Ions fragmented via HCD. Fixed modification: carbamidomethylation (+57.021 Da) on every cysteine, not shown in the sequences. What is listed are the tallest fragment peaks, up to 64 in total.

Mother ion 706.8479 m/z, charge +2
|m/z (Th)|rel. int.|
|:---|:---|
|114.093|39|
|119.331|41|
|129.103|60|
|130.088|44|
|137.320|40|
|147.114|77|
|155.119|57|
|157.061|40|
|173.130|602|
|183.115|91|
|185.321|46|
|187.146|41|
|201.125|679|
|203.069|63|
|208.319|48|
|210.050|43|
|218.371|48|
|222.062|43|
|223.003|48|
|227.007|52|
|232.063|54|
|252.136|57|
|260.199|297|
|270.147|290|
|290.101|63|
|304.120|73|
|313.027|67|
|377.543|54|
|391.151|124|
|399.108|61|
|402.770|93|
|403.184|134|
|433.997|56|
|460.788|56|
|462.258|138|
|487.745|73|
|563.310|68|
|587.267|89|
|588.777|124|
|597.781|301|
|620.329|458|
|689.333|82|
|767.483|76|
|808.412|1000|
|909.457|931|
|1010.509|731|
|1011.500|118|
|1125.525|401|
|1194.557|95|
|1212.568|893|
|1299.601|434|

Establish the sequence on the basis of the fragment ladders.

In neutral form, the 2+ precursor at m/z 706.8479 has a mass of 1411.681 Da.

y series read C-terminus first; origin at water plus a proton (19.018):
y1 147.114: +128.096 = K
y2 260.199: +113.085 = L/I
y4 462.258: +202.059 = maybe A + M, or D + S; order not shown
y5 563.310: +101.052 = T
y6 620.329: +57.019 = G
y8 808.412: +188.083 = maybe S + T; order not shown
y9 909.457: +101.045 = T
y10 1010.509: +101.052 = T
y11 1125.525: +115.016 = D
y12 1212.568: +87.043 = S
y13 1299.601: +87.033 = S
Delta mass, final y ion to intact peptide (MH+): 113.09 = L/I

Starting from a proton (1.007), the b series reads from the N-terminus:
b2 201.125: +200.118 = maybe L/I + S, or T + V; order not shown
b4 403.184: +202.059 = maybe A + M, or D + S; order not shown

Partial sequence: LSSDTT(188.083 Da)GT(202.059 Da)LK. L = Leu or Ile.

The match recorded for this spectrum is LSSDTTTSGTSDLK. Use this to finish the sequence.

188.083 Da is TS, whose residues add up to 188.080.
202.059 Da is SD, whose residues add up to 202.059.
Calculated mass 1411.668 Da; observed 1411.681 Da.

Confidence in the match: secure, 99%
Fragment ions:
  147.114 y1 +K
  260.199 y2 +L
  462.258 y4 +SD
  563.310 y5 +T
  620.329 y6 +G
  808.412 y8 +TS
  909.457 y9 +T
  1010.509 y10 +T
  1125.525 y11 +D
  1212.568 y12 +S
  1299.601 y13 +S
  201.125 b2 +LS
  403.184 b4 +SD
  129.103 y1-H2O
  130.088 y1-NH3
  1194.557 y12-H2O
  597.781 y12-H2O^2
  183.115 b2-H2O
  270.147 b3-H2O
  587.267 b6-H2O
  173.130 a2
  203.069 int(SD)
  290.101 int(SSD)
  391.151 int(SSDT)